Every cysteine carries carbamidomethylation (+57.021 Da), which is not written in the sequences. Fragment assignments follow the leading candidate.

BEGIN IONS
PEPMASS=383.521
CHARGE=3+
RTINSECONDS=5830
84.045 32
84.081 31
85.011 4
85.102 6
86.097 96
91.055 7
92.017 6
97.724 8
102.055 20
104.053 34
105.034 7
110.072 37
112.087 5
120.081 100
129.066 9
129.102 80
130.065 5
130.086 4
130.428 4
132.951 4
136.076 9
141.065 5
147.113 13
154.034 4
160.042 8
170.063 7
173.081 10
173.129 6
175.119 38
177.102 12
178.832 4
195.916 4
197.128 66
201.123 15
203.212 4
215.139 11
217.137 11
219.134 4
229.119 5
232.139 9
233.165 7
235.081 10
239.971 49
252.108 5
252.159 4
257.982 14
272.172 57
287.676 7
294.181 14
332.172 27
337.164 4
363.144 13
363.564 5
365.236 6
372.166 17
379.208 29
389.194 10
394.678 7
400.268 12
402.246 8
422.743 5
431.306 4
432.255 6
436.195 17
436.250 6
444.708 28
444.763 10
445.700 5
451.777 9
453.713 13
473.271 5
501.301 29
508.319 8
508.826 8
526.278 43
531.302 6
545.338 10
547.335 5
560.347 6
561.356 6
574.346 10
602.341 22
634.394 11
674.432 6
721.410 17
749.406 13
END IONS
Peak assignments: y1 (175.119), y2 (232.139), y3 (379.208), y4 (526.278), y5 2+ (332.172), y6 2+ (389.194), y7 2+ (453.713), y7-H2O 2+ (444.708), a1 (102.055), a2 (215.139), imm E-H2O (84.045), imm L/I (86.097), imm H (110.072), imm R-NH3 (112.087), imm F (120.081)
Best candidate: ELENHFFGR
Probability: 99%
Mods: none
Calculated monoisotopic mass: 1147.5411 Da
Cleavages seen: 7 of 8
Stretches of unproven order: E1-L2
Another precursor seems to contribute: FIRGGAFKPR [z=3] - y2 (272.172), y3 (400.268), b5 (531.302), y4 (547.335), b6 (602.341), b7 (749.406)

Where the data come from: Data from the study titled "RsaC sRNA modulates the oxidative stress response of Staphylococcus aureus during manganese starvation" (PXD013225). Sample source (organism): Staphylococcus aureus. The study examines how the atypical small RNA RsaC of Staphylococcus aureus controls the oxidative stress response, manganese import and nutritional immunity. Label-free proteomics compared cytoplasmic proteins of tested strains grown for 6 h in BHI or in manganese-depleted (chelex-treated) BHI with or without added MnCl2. Conditions of this sample: material: cytoplasmic proteins; method: label-free nanoLC-MS/MS. Proteolytic enzyme: trypsin.